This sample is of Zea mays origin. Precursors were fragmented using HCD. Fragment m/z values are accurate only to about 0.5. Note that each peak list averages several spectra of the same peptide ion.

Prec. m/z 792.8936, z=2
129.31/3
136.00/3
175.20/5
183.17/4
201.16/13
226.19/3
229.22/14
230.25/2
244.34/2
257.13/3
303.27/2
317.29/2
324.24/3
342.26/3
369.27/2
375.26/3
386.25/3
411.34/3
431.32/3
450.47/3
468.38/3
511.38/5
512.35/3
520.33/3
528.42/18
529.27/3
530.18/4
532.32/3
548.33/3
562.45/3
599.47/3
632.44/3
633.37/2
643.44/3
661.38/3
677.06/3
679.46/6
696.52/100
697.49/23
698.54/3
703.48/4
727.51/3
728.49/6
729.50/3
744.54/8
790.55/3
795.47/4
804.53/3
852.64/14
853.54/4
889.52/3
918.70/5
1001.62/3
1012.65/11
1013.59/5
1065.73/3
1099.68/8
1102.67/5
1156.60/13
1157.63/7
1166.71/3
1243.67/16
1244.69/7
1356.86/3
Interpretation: EVLSGSC(+57.02)GVPAPQQR - 99%
Mods: carbamidomethylation on C7
Chemical formula: C65H109N21O23S
Stretches of unproven order: none
Annotated peaks: 175.20 [y1] | 201.16 [a2] | 229.22 [b2] | 303.27 [y2] | 324.24 [b3-H2O] | 342.26 [b3] | 411.34 [b4-H2O] | 431.32 [y3] | 468.38 [b5-H2O] | 511.38 [y4-NH3] | 528.42 [y4] | 529.27 [y4 M+1] | 599.47 [y5] | 696.52 [y6] | 697.49 [y6 M+1] | 728.49 [y14++] | 790.55 [b8] | 795.47 [y7] | 852.64 [y8] | 853.54 [y8 M+1] | 889.52 [b9] | 1012.65 [y9] | 1013.59 [y9 M+1] | 1099.68 [y10] | 1156.60 [y11] | 1157.63 [y11 M+1] | 1243.67 [y12] | 1244.69 [y12 M+1] | 1356.86 [y13]